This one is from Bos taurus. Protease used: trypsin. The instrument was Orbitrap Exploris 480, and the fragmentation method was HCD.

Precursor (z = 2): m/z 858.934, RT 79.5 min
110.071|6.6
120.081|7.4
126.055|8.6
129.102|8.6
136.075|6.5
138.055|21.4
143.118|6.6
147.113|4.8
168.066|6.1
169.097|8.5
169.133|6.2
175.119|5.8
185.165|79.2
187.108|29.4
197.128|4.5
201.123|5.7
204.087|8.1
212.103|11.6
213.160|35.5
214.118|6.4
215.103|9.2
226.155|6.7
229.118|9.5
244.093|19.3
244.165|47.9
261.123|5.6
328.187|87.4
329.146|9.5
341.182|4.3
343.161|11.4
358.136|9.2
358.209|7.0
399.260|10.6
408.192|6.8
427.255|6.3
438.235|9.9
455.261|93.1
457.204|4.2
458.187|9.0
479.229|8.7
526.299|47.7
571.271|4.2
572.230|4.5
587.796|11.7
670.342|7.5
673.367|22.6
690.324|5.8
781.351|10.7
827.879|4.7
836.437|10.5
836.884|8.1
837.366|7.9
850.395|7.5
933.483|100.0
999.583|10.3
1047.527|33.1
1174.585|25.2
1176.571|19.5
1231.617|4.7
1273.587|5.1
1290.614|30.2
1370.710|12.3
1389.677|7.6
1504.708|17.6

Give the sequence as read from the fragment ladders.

The 2+ precursor at m/z 858.934 corresponds to a neutral mass of 1715.853 Da.

y series, read from the C-terminus, starting from water plus a proton (19.018):
y1 147.113: +128.095 = K
y2 244.165: +97.052 = P
y3 358.209: +114.044 = N
y4 455.261: +97.052 = P
y5 526.299: +71.038 = A
y6 673.367: +147.068 = F
y7 836.437: +163.070 = Y
y8 933.483: +97.046 = P
y9 1047.527: +114.044 = N
y10 1176.571: +129.044 = E
y11 1290.614: +114.043 = N
y12 1389.677: +99.063 = V
y13 1504.708: +115.031 = D
Gap from the last y ion to MH+: 212.15 = possibly L/I + V (order not shown)

The b ions, taken from the N-terminus, build up from a proton (1.007):
b2 213.160: +212.153 = possibly L/I + V (order not shown)
b3 328.187: +115.027 = D
b4 427.255: +99.068 = V
b6 670.342: +243.087 = possibly D + Q, or E + N, or G + W (order not shown)

Reading, N- to C-terminus: [212.153]DVNENPYFAPNPK (unresolved stretches are given as masses).

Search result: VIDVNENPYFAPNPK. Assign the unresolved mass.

Gap 212.153 -> VI (212.152)
The whole peptide comes to 1715.852 Da, against 1715.853 measured.

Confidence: 0.99
Assigned peaks: immonium F = 120.08; y1-H2O = 129.10; immonium Y = 136.08; y1 = 147.11; internal-AP = 169.10; a2 = 185.17; internal-DV-CO = 187.11; internal-ID-CO = 201.12; internal-NP = 212.10; b2 = 213.16; internal-VN = 214.12; internal-DV = 215.10; y2-H2O = 226.16; internal-ID = 229.12; internal-NE = 244.09; y2 = 244.17; internal-PY = 261.12; b3 = 328.19; internal-DVN = 329.15; y3-NH3 = 341.18; internal-VNE = 343.16; internal-NEN = 358.14; y3 = 358.21; a4 = 399.26; internal-PYF = 408.19; b4 = 427.26; y4-NH3 = 438.24; y4 = 455.26; internal-VNEN = 457.20; internal-DVNE = 458.19; internal-PYFA = 479.23; y5 = 526.30; b6 = 670.34; y6 = 673.37; internal-PYFAPN = 690.32; y7 = 836.44; y8 = 933.48; y9 = 1047.53; y10 = 1176.57; y11-NH3 = 1273.59; y11 = 1290.61; y12 = 1389.68; y13 = 1504.71